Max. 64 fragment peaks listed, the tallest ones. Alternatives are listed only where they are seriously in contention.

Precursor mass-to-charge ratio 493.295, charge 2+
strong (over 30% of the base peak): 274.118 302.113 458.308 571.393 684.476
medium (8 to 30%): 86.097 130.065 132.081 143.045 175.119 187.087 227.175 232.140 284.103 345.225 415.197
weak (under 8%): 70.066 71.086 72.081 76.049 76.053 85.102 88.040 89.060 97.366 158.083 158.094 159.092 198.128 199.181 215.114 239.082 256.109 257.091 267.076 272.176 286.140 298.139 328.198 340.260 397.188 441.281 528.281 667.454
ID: DWLLLLGR
Estimated probability: 0.99
Mods: none; Bonds covered: 6 of 7; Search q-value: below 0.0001; Protein: Putative transcriptional regulator, Crp/Fnr family (Pden_1850, A1B353); Position in protein: 109-116; Order not shown by the fragments: D1-W2
Explained peaks: 175.119 y1; 232.140 y2; 345.225 y3; 458.308 y4; 571.393 y5; 684.476 y6; 302.113 b2; 415.197 b3; 528.281 b4; 158.094 y1-NH3; 215.114 y2-NH3; 328.198 y3-NH3; 441.281 y4-NH3; 667.454 y6-NH3; 284.103 b2-H2O; 397.188 b3-H2O; 88.040 a1; 274.118 a2; 199.181 int. LL-CO; 227.175 int. LL; 340.260 int. LLL; 86.097 immonium L/I; 159.092 immonium W

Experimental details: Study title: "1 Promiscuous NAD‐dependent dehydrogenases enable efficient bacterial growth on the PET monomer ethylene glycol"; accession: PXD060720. The sample was sourced from Paracoccus denitrificans SD1. Cell pellets lysed in detergent with heat and sonication, reduced (TCEP), alkylated (iodoacetamide), SP3 cleanup and tryptic digest, C18 desalting; nanoLC C18 reversed-phase, Orbitrap, data-independent acquisition. Experimental condition: material: cells. The protein sample was treated with trypsin for digestion. Instrument used: Orbitrap Exploris 480. Fragmentation used: HCD.